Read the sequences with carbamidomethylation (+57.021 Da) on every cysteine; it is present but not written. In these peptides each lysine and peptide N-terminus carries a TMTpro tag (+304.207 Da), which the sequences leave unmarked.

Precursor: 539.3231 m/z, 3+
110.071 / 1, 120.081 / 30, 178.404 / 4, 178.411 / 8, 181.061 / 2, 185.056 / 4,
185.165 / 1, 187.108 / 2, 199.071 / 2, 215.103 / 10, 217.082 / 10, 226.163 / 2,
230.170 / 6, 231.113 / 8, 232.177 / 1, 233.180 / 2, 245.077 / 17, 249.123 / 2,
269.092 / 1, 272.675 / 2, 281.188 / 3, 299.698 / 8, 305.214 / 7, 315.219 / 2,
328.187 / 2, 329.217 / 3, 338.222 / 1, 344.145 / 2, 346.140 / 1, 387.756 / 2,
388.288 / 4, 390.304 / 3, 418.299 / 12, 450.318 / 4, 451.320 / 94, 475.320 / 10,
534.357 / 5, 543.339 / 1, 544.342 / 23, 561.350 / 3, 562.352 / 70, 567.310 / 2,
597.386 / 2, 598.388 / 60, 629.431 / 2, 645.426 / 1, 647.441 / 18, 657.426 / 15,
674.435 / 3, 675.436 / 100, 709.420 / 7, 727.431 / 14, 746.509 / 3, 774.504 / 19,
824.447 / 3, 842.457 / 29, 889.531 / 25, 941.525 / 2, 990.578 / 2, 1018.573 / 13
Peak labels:
  451.32 y1+
  226.16 y1++
  598.39 y2+
  299.70 y2++
  727.43 y3+
  842.46 y4+
  941.53 y5+
  418.30 b1+
  475.32 b2+
  562.35 b3+
  675.44 b4+
  774.50 b5+
  889.53 b6+
  1018.57 b7+
  709.42 y3-H2O+
  824.45 y4-H2O+
  544.34 b3-H2O+
  657.43 b4-H2O+
  390.30 a1+
  534.36 a3+
  647.44 a4+
  746.51 a5+
  990.58 a7+
  187.11 int. VD-CO
  215.10 int. VD
  217.08 int. DE-CO
  245.08 int. DE
  328.19 int. LVD
  344.15 int. VDE
  120.08 imm(F)
  305.21 intact tag
Peptide call: LGSLVDEFK, probability 0.99
Modified residues: only the fixed ones; Molecular formula: C62[13C]14H124N12[15N]4O21; Explained intensity: 89%; Protein's organism: Homo sapiens; Order taken from the database: none

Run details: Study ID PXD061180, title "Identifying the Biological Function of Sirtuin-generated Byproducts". The material is from Homo sapiens. Sample conditions: strain: HCT116; material: cell lysate; extract: soluble fraction after 48-58 °C heat gradient; multiplexed treatments: water control, O-acetyl-ADP-ribose, ADP-ribose, nicotinamide, NAD, AMP (1 mM each). The proteins had been digested by trypsin. Instrument: Orbitrap Fusion Lumos (fragmentation by HCD).